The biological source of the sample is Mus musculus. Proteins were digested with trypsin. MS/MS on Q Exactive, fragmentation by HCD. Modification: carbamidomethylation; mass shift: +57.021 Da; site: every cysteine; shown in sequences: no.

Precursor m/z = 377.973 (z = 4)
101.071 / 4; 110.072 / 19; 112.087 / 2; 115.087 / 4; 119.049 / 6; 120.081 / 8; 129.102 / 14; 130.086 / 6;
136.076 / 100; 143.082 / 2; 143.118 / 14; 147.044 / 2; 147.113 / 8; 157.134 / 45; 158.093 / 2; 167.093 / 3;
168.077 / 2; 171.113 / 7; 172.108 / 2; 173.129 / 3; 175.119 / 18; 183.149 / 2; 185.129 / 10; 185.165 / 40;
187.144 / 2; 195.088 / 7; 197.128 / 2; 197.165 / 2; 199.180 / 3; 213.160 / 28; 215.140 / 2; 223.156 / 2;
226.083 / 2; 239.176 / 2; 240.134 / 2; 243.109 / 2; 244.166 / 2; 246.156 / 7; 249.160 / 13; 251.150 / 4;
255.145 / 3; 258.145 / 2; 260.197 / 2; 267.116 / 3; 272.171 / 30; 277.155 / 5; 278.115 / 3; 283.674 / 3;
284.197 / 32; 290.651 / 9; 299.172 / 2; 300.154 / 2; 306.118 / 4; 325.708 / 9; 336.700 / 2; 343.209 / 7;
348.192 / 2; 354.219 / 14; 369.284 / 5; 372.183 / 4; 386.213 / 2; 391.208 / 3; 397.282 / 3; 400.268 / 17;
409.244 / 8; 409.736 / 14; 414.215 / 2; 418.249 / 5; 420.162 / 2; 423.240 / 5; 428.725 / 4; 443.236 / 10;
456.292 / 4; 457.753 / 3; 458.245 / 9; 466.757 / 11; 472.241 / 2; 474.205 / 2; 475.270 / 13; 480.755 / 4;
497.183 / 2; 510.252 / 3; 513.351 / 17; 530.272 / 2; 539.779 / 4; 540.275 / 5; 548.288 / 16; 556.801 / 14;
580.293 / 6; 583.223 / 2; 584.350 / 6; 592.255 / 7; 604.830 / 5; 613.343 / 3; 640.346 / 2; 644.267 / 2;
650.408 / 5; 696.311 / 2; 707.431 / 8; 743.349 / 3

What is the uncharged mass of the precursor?
Computed: 1507.863 Da. Method: (m/z − 1.00728) × 4.

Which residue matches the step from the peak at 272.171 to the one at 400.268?
The observed gap, 128.097, agrees with the residue mass of lysine (K), 128.095.

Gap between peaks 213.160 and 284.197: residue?
Observed difference: 71.037. Matching residue: alanine (A). Residue mass: 71.037.

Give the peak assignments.
175.119: y1 +R | 272.171: y2 +P | 400.268: y3 +K | 513.351: y4 +I | 650.408: y5 +H | 325.708: y5++ | 707.431: y6 +G | 354.219: y6++ | 418.249: y7++ +Q | 475.270: y8++ +N | 556.801: y9++ +Y | 613.343: y10++ +L | 213.160: b2 +LV | 284.197: b3 +A | 397.282: b4 +L | 158.093: y1-NH3 | 255.145: y2-NH3 | 409.736: y7-NH3++ | 466.757: y8-NH3++ | 548.288: y9-NH3++ | 604.830: y10-NH3++ | 640.346: y11-NH3++ | 185.165: a2 | 369.284: a4 | 143.118: internal VA-CO | 157.134: internal AL-CO | 167.093: internal GH-CO | 171.113: internal VA | 185.129: internal AL | 195.088: internal GH | 223.156: internal HI-CO | 243.109: internal NQ | 249.160: internal LY-CO | 251.150: internal HI | 277.155: internal LY | 278.115: internal YN | 348.192: internal ALY | 101.071: immonium Q | 110.072: immonium H | 112.087: immonium R-NH3 | 136.076: immonium Y

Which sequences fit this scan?
LVALYNQGHIKPR [secure, 99%]

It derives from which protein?
Synaptic vesicle membrane protein VAT-1 homolog (Vat1, Q62465), residues 358 to 370.

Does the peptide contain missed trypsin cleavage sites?
Missed sites: 0.

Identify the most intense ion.
Peak at m/z 136.076, assigned immonium Y: the immonium ion of tyrosine.